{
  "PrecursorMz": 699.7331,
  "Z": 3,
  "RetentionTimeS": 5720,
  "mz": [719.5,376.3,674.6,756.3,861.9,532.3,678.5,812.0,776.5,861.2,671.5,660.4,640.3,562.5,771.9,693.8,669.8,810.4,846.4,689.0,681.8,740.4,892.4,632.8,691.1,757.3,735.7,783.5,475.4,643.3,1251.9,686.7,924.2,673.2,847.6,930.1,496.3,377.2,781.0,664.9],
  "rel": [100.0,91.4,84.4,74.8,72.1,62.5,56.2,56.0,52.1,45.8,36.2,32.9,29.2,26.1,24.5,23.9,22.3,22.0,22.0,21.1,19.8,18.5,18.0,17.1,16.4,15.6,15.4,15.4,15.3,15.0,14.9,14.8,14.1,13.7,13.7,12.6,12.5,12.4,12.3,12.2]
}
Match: (+229.16)-AQDVLPAQAQWQGVK(+229.16) (prob. 0.99)
Theoretical neutral mass: 2096.1784 Da; Mass error: -0.5 ppm; Matched intensity: 55%; Bond coverage: 8 of 14; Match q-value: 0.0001; Neutral mass: 2096.177 Da
Annotated peaks:
  719.5 b11++
  376.3 y1
  756.3 b5
  861.9 b14++
  532.3 y3
  812.0 b13++
  671.5 y10++
  660.4 y4
  562.5 b9++
  693.8 precursor-H2O+++
  846.4 y5
  757.3 b5 isotope
  783.5 b12++
  475.4 y2
  643.3 b4
  847.6 y5 isotope
  377.2 y1 isotope

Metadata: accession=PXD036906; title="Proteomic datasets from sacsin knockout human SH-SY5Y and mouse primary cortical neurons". Source organism: Mus musculus. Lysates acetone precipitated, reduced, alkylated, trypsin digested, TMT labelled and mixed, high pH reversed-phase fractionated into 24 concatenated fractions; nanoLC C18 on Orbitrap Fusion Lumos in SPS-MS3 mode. Peptides were produced with trypsin as the protease. Fragment ions were generated by CID. Fragments were measured at unit resolution, so match them within 0.5 m/z.